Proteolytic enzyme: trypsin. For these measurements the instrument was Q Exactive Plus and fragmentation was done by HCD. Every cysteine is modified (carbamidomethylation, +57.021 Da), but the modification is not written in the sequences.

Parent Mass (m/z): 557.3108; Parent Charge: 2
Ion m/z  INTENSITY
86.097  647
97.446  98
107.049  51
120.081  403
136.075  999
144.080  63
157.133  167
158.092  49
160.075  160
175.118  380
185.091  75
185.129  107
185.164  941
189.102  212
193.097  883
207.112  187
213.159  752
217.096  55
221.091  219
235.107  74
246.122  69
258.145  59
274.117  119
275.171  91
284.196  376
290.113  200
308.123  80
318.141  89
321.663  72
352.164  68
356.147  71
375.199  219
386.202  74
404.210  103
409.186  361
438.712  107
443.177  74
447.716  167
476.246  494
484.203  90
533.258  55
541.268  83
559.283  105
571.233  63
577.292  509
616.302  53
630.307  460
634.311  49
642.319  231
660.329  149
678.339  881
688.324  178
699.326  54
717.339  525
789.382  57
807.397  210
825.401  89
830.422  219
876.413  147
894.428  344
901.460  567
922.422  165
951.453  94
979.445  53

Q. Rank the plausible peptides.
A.
1) VLAISPEEQK 99%

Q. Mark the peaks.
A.
mz,ion
275.171,y2
404.210,y3
533.258,y4
630.307,y5
717.339,y6
830.422,y7
901.460,y8
213.159,b2
284.196,b3
258.145,y2-17
386.202,y3-18
699.326,y6-18
185.164,a2
356.147,internal-PEE
443.177,internal-SPEE
484.203,internal-PEEQ
86.097,L/I immonium

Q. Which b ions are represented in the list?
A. b2 and b3.

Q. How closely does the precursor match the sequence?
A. We calculate m/z 557.3111, so the error is -0.6 ppm.

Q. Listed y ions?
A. y2, y3, y4, y5, y6, y7 and y8.